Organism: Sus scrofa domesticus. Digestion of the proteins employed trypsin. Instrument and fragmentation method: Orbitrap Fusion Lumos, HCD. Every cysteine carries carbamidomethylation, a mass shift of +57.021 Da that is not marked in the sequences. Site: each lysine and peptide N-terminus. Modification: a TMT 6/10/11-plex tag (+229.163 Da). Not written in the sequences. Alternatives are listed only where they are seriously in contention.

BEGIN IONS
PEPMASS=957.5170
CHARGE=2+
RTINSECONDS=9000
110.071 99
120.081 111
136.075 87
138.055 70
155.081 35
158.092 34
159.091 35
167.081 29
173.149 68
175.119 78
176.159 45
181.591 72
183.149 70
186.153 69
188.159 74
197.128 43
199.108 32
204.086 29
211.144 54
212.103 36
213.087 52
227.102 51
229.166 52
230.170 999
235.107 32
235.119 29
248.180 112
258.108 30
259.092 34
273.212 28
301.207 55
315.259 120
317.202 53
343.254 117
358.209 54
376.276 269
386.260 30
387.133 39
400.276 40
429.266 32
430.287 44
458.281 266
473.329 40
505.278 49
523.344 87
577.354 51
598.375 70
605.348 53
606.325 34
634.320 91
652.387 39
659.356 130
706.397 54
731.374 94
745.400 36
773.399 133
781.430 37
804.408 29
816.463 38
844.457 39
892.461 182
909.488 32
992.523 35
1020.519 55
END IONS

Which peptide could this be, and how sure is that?
IDFTADQIEEFK (confidence 99%)

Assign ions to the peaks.
120.081 is imm. F | 230.170 is intact tag | 315.259 is a1 | 343.254 is b1 | 376.276 is y1 | 430.287 is a2 | 458.281 is b2 | 523.344 is y2 | 577.354 is a3 | 605.348 is b3 | 652.387 is y3 | 706.397 is b4 | 781.430 is y4 | 892.461 is b6 | 992.523 is a7 | 1020.519 is b7